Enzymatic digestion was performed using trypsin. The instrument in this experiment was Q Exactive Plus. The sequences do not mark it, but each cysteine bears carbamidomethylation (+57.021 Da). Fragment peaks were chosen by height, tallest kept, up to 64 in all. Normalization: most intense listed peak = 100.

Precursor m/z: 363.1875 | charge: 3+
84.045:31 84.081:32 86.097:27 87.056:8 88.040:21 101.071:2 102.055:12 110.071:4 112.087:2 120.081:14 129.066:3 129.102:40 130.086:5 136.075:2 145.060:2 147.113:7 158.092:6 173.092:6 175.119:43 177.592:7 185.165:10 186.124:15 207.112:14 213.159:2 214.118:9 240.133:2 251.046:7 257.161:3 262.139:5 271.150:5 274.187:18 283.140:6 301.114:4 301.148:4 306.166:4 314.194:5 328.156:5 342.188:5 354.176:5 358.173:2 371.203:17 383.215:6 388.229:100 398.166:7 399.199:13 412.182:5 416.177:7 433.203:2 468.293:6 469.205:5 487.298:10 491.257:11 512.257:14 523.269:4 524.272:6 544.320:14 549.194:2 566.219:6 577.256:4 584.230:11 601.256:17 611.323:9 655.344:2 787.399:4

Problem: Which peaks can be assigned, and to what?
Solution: 84.045: Q-NH3 immonium | 84.081: K-NH3 immonium | 87.056: N immonium | 88.040: a1+ | 101.071: Q immonium | 112.087: R-NH3 immonium | 145.060: a2+ | 158.092: y1-NH3+ | 175.119: y1+ | 186.124: internal-GK | 214.118: internal-VN | 257.161: y2-NH3+ | 274.187: y2+ | 283.140: b3-H2O+ | 301.114: internal-DQG | 301.148: b3+ | 371.203: y3-NH3+ | 388.229: y3+ | 398.166: b4-H2O+ | 399.199: internal-QGVN | 416.177: b4+ | 487.298: y4+ | 544.320: y5+ | 584.230: b6-NH3+ | 601.256: b6+ | 787.399: y7+

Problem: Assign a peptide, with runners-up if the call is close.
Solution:
1. DGKDQGVNVR: confident

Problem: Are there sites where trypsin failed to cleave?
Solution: Missed cleavages: 1; C-terminal to K3.